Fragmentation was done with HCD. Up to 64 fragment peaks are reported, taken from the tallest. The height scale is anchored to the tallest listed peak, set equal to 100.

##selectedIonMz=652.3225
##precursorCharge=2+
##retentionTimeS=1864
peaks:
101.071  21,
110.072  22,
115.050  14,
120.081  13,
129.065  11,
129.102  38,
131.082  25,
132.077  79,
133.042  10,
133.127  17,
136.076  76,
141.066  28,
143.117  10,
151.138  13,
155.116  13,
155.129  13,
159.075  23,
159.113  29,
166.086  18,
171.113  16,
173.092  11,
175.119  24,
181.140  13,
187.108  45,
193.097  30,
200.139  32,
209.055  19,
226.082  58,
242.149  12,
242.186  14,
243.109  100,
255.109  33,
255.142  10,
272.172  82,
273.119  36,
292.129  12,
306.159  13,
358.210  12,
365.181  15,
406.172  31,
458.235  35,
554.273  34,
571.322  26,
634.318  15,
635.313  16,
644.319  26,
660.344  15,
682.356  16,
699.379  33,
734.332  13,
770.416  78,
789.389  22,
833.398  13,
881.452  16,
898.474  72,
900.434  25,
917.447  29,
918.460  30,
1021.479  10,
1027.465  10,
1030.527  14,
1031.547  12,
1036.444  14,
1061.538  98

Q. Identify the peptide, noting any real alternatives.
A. NQYQAQLGEPR
Confidence: near certain, 99%

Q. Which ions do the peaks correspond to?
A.
- Imm-Q, 101.071
- Imm-Y, 136.076
- LG-CO internal, 143.117
- LG internal, 171.113
- y1, 175.119
- b2-NH3, 226.082
- QL internal, 242.149
- b2, 243.109
- y2-NH3, 255.142
- y2, 272.172
- QY internal, 292.129
- b3, 406.172
- y4, 458.235
- y5, 571.322
- y6-NH3, 682.356
- y6, 699.379
- y7, 770.416
- y8-NH3, 881.452
- y8, 898.474
- y9, 1061.538